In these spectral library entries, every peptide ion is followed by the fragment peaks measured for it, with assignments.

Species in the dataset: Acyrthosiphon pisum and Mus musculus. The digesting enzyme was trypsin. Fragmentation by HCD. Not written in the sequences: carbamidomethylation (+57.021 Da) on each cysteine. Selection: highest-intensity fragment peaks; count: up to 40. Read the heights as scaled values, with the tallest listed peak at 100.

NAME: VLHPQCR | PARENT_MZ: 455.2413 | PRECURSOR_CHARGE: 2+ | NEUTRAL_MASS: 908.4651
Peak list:
[110.071:89] imm(H)
[112.087:5] imm(R-NH3)
[115.021:5]
[115.086:4]
[127.125:7]
[127.131:5]
[128.134:84]
[129.102:6]
[129.131:55]
[134.148:18]
[158.092:5] y1-NH3
[160.043:7]
[175.119:13] y1
[178.053:13]
[185.165:9] a2
[210.025:31]
[212.021:15]
[223.155:5] int LH-CO
[226.118:5] int PQ
[235.119:4] int HP
[251.150:6] int LH
[264.174:7]
[280.634:8] y4++
[332.208:6] b3-H2O
[340.157:5]
[349.163:13] y5++
[350.219:10] b3
[384.710:7]
[420.241:8]
[446.227:5]
[463.207:4] y3
[490.226:22]
[543.233:7] y4-NH3
[560.261:100] y4
[697.319:15] y5
[735.330:7]
[736.322:11]
[748.323:7]
[753.339:27]
[754.337:42]
P(correct): 95%

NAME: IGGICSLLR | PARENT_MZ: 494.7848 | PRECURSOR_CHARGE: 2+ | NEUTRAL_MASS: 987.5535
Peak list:
[110.071:10]
[120.081:7]
[126.128:4]
[127.125:5]
[127.131:4]
[128.134:4]
[129.102:4]
[129.131:6]
[129.138:4]
[133.043:11] imm(C(cam))
[134.148:3]
[136.076:3]
[143.118:19] a2
[158.092:2] y1-NH3
[171.113:12] b2
[175.119:20] y1
[178.053:2]
[200.139:3] a3
[210.025:2]
[228.134:14] b3
[248.070:2] int CS
[271.177:4] y2-NH3
[288.203:4] y2
[305.214:2]
[313.223:6]
[343.143:4] int ICS-H2O
[361.154:4] int ICS
[401.287:3] y3
[484.262:5]
[488.319:15] y4
[584.335:2]
[630.338:2] y5-H2O
[631.323:4] y5-NH3
[648.349:54] y5
[761.433:6] y6
[784.466:2]
[818.455:24] y7
[857.465:3] y8-H2O
[858.451:3] y8-NH3
[875.476:100] y8
P(correct): 99%